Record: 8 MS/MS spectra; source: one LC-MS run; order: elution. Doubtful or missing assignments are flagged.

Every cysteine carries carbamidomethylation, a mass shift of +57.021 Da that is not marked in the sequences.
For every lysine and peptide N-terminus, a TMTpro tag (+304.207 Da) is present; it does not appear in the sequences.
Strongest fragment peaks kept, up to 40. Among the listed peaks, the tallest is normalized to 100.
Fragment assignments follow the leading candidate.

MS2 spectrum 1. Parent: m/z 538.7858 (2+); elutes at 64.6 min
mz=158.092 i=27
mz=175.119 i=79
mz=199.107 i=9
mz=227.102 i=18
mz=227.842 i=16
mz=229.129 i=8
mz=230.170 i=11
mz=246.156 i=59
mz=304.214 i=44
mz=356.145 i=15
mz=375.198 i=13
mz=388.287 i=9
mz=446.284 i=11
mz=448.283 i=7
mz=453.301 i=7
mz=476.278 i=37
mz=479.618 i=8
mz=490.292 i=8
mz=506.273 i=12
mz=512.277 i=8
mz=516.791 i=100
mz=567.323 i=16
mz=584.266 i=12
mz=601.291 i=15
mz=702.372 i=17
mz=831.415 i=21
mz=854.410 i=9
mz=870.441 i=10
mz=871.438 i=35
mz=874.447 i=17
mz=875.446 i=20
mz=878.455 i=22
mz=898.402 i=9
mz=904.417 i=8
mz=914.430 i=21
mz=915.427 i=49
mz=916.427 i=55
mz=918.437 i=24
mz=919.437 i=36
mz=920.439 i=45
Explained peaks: y1 +R (175.119); y2 +A (246.156); y3 +E (375.198); y5 +PE (601.291); b2 +GN (476.278); b4 +PE (702.372); b5 +E (831.415); y1-NH3 (158.092); y2-NH3 (229.129); y5-NH3 (584.266); a2 (448.283); PEE internal (356.145)
Putative peptide: GNPEEAR, probability 98%
Precursor mass error: -1.1 ppm
Bonds covered: 4 of 6
Residues whose order the peaks leave open: G1-N2, P3-E4

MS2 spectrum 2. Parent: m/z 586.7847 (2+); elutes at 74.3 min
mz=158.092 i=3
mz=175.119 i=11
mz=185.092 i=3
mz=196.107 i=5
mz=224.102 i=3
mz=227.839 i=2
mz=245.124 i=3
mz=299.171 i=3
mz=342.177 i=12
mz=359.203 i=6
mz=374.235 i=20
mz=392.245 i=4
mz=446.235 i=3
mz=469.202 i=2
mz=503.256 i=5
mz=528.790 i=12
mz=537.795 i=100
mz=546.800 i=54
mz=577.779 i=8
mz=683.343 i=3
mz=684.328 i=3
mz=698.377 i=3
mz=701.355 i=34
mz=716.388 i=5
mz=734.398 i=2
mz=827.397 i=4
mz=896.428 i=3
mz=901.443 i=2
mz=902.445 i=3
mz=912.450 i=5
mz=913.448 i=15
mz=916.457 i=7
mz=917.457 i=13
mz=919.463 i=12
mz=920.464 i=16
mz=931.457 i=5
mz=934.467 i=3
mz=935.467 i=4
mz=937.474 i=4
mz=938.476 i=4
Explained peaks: y1 +R (175.119); y3 +PS (359.203); y4 +S (446.235); y5 +G (503.256); y7 +PT (701.355); y1-NH3 (158.092); y2-NH3 (245.124); y3-NH3 (342.177); y7-H2O (683.343); y7-NH3 (684.328); b5-H3PO4 (716.388); precursor-H3PO4(2+) (537.795); precursor-H2O(2+) (577.779); SP internal (185.092)
Putative peptide: S(ph)PTGSPSR, probability 99%
Precursor mass error: -0.9 ppm
Bonds covered: 5 of 7
Residues whose order the peaks leave open: P2-T3, P6-S7

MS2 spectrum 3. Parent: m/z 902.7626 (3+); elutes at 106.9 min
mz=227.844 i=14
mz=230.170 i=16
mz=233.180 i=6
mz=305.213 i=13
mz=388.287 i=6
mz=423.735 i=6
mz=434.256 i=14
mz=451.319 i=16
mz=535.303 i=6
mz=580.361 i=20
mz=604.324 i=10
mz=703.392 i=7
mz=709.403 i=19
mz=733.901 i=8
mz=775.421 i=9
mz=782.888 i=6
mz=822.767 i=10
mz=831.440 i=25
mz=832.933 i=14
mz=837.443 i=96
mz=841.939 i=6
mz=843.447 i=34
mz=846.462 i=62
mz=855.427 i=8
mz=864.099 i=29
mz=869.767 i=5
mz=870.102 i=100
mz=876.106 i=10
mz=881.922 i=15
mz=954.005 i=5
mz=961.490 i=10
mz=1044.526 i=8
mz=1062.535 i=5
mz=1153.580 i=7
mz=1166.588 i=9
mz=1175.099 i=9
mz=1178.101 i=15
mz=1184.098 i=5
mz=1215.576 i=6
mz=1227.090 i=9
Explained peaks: y1 +K (451.319); y2 +E (580.361); y3 +E (709.403); y4 +H (846.462); y4(2+) (423.735); y5 +D (961.490); b1 +E (434.256); b2 +T (535.303); b8(2+) (782.888); y6-H3PO4 (1044.526); y11-H3PO4(2+) (954.005); b3-H3PO4 (604.324); b4-H3PO4 (703.392); b8-H3PO4(2+) (733.901); b10-H3PO4(2+) (881.922); precursor-H3PO4(3+) (870.102); cleaved tag (305.213)
Putative peptide: ETS(ph)VSKEDT(ph)DHEEK, probability 65%; else ETS(ph)VS(ph)KEDTDHEEK, probability 25%; else ETSVS(ph)KEDT(ph)DHEEK, probability 5%
The site of the modification is ambiguous.

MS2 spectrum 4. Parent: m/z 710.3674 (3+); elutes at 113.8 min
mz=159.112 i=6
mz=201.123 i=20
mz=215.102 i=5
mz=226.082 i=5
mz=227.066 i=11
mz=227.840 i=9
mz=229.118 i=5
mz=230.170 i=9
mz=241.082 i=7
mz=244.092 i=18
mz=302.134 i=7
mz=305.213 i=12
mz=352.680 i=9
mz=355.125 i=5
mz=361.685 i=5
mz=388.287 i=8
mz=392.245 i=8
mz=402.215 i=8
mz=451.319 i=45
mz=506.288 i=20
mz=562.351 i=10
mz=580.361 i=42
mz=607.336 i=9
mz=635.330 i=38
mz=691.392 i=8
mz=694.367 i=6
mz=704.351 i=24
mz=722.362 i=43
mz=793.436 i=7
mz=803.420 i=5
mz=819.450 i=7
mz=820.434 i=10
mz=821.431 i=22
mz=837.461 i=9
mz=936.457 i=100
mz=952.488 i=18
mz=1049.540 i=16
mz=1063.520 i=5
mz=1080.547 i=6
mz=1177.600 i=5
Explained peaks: y1 +K (451.319); y2 +E (580.361); y4 +QE (837.461); y5 +D (952.488); y6 +Q (1080.547); b1 +S (392.245); b2 +N (506.288); b3 +E (635.330); b4 +S (722.362); b5 +V (821.431); b6 +D (936.457); b7 +I (1049.540); b8 +Q (1177.600); y2-H2O (562.351); y3-H2O (691.392); y4-H2O (819.450); y4-NH3 (820.434); y6-NH3 (1063.520); b5-H2O (803.420); a3 (607.336); a4 (694.367); a5 (793.436); DI-CO internal (201.123); VD internal (215.102); NE-H2O internal (226.082); DI internal (229.118); NE internal (244.092); SVD internal (302.134); cleaved tag (305.213)
Putative peptide: SNESVDIQDQEEK, probability 99%
Precursor mass error: +1.1 ppm
Bonds covered: 11 of 12
Residues whose order the peaks leave open: Q10-E11

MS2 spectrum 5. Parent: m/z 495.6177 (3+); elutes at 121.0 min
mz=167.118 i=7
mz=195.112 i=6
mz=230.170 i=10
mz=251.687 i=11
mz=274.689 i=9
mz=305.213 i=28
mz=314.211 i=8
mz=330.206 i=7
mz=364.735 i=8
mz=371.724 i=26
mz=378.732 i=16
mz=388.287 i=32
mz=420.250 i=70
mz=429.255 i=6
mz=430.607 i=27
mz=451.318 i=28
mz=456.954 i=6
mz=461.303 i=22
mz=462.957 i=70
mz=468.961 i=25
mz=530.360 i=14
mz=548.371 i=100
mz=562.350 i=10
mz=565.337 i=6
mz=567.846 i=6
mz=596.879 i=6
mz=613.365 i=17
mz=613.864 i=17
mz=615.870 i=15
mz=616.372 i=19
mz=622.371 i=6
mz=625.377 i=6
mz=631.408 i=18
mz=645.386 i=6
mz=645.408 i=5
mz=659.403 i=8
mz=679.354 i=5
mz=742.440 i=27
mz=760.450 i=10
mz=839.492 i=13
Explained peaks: y1 +K (451.318); y2 +P (548.371); y2(2+) (274.689); b4 (659.403); y2-H2O (530.360); y3-H3PO4 (631.408); y4-H3PO4(2+) (364.735); b6-H3PO4 (839.492); precursor-H3PO4(3+) (462.957); cleaved tag (305.213)
Putative peptide: GSPLPT(ph)PK, probability 99%
Precursor mass error: +1.1 ppm
Bonds covered: 3 of 7
Residues whose order the peaks leave open: G1-L4, P5-T6

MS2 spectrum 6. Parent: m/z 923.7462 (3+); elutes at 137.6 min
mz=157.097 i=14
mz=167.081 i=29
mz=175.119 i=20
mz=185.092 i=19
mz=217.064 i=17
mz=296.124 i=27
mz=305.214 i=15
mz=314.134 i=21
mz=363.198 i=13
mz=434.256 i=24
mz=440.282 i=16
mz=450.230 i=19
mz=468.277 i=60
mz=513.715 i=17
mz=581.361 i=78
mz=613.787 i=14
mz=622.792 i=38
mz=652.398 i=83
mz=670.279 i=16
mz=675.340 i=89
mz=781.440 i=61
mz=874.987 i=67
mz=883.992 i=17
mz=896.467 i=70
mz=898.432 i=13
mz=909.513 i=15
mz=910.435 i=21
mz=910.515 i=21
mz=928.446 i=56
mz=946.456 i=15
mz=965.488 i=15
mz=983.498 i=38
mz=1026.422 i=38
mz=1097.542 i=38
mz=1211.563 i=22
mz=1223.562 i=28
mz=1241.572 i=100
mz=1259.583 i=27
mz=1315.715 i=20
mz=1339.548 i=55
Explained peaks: y1 +R (175.119); y3 +ST (363.198); y4 +S (450.230); y6 +PQ (675.340); y9 +PSS(ph) (1026.422); y9(2+) (513.715); y12 +PSE (1339.548); y12(2+) (670.279); b1 +Y (468.277); b2 +L (581.361); b3 +A (652.398); b4 +E (781.440); b5 +D (896.467); b6 +S (983.498); b7 +N (1097.542); y9-H3PO4 (928.446); y12-H3PO4 (1241.572); b6-H2O (965.488); a1 (440.282); PS-CO internal (157.097); PS-H2O internal (167.081); PS internal (185.092); PSE-H2O internal (296.124); PSE internal (314.134); cleaved tag (305.214)
Putative peptide: YLAEDSNM(ox)SVPSEPSS(ph)PQSSTR, probability 90%; else YLAEDSNM(ox)SVPSEPS(ph)SPQSSTR, probability 10%
The site of the modification is ambiguous.
Precursor mass error: -0.2 ppm
Bonds covered: 13 of 21
Residues whose order the peaks leave open: M8-V10, P11-E13, P14-S16, P17-Q18, S20-T21

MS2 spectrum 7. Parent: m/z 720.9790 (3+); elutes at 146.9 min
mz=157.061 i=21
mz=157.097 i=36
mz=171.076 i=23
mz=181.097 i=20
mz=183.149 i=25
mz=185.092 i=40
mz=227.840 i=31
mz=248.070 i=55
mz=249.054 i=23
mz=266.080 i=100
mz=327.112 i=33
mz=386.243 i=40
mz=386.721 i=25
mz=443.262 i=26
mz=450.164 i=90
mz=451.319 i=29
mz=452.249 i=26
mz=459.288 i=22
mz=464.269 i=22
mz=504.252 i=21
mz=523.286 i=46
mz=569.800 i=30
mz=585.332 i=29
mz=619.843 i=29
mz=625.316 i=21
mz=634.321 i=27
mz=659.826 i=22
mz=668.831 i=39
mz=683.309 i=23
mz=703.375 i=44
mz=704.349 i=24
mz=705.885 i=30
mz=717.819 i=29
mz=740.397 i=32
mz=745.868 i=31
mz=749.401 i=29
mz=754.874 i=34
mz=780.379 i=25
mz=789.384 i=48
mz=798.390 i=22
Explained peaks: y2 +CS (266.080); y4 +PS (450.164); b8(2+) (683.309); y2-H2O (248.070); b4-H3PO4(2+) (386.243); b7-H3PO4(2+) (569.800); b8-H3PO4(2+) (634.321); b9-H2O(2+) (717.819)
Putative peptide: RLS(ph)QSS(ph)LESATSPSCS, probability 55%; else RLS(ph)QS(ph)SLESATSPSCS, probability 20%; else RLSQS(ph)S(ph)LESATSPSCS, probability 10%
The site of the modification is ambiguous.

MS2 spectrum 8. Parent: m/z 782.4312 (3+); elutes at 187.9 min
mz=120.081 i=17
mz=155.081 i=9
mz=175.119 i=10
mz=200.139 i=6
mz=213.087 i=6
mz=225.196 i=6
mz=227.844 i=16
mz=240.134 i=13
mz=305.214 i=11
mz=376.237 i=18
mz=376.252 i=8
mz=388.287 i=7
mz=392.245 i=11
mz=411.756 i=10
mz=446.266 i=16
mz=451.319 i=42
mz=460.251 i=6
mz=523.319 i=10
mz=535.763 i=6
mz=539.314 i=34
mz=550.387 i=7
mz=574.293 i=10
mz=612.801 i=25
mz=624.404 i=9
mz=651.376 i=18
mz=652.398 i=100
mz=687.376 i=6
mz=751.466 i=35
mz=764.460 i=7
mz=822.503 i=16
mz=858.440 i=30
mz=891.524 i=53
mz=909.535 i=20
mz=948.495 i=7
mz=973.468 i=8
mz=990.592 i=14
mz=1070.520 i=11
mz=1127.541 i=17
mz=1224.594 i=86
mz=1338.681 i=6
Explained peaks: y1 +R (175.119); y4 +SPT (460.251); y5 +N (574.293); y6 +I (687.376); y8 +GN (858.440); y9 +D (973.468); y10 +P (1070.520); y10(2+) (535.763); y11 +G (1127.541); y12 +P (1224.594); y12(2+) (612.801); b1 +S (392.245); b2 +F (539.314); b3 +L (652.398); b4 +V (751.466); b5 +A (822.503); b6 +S (909.535); b6-H2O (891.524); b7-H2O (990.592); a3 (624.404); PG internal (155.081); PD internal (213.087); imm(F) (120.081); cleaved tag (305.214)
Putative peptide: SFLVASVLPGPDGNINSPTR, probability 99%
Precursor mass error: +0.3 ppm
Bonds covered: 15 of 19
Residues whose order the peaks leave open: V7-L8, G13-N14, S17-T19

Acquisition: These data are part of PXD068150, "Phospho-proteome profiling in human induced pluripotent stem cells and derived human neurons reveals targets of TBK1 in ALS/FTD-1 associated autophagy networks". The sample was prepared from Homo sapiens. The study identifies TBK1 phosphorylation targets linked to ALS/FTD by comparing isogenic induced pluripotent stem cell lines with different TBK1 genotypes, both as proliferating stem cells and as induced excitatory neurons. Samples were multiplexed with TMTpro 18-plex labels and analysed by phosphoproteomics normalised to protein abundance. Experimental condition: method: TMTpro 18-plex, Orbitrap HCD MS2. Proteins were proteolysed with trypsin. Peptide fragmentation: HCD.